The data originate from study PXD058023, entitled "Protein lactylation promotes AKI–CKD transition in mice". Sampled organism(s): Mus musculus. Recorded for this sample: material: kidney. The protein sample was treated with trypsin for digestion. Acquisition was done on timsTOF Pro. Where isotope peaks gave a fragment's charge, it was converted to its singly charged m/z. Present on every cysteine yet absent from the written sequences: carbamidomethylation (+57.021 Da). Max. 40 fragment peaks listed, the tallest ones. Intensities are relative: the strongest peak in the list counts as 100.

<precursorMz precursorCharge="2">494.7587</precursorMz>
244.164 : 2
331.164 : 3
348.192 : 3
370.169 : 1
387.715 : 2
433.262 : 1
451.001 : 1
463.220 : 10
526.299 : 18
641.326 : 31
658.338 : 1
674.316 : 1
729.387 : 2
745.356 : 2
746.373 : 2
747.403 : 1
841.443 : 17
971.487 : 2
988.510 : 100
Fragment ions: 244.164 y2; 331.164 b2-NH3; 348.192 b2; 463.220 b3; 526.299 y5; 641.326 y6; 674.316 b5; 745.356 b6; 841.443 y7; 988.510 p
Likeliest peptide: FK[Lactyl]DPNAPK
Probability correct: 75%